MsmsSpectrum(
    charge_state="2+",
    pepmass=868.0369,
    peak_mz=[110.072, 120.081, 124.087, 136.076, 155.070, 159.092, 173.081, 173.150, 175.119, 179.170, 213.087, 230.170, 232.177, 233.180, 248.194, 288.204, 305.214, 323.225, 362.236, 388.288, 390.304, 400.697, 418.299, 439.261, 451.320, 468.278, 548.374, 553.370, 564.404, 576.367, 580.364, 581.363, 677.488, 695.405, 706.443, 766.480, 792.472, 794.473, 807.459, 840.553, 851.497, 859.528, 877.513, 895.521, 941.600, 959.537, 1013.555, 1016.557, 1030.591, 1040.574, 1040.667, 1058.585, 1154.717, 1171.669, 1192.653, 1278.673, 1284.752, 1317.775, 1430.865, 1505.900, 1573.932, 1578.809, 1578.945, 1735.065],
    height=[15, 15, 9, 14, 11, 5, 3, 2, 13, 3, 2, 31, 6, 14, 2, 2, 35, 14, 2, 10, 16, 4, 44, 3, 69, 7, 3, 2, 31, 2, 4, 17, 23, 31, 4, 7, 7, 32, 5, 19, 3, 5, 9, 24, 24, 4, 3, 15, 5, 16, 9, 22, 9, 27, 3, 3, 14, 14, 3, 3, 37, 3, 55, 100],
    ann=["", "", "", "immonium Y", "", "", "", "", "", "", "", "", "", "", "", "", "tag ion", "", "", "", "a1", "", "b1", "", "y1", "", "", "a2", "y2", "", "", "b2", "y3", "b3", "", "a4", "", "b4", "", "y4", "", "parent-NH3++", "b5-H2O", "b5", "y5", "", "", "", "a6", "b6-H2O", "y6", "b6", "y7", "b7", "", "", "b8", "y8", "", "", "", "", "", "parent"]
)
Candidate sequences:
* [TMTpro]-LYNVTYLLK[TMTpro], 99%
Calculated monoisotopic mass: 1734.0577 Da | Error: +0.9 ppm | Bonds covered: 8 of 8 | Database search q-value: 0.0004 | Protein's organism: Python bivittatus

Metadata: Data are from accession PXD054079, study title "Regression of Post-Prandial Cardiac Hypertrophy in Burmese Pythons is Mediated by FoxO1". Sample source (organism): Python bivittatus. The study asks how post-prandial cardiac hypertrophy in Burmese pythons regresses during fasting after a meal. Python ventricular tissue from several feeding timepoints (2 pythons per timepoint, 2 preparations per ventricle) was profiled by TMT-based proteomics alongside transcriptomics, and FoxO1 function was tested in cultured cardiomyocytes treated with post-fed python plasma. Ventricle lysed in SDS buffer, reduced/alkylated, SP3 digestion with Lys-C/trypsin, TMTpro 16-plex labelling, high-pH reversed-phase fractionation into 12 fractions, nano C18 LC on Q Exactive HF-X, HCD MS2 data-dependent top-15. Conditions of this sample: material: heart ventricle tissue; mixed: pooled feeding timepoints (TMT multiplex). Digestion protease: trypsin. These spectra were measured on Q Exactive HF-X. The peak lists were processed by MaxQuant, which moves fragments of known charge to their 1+ m/z.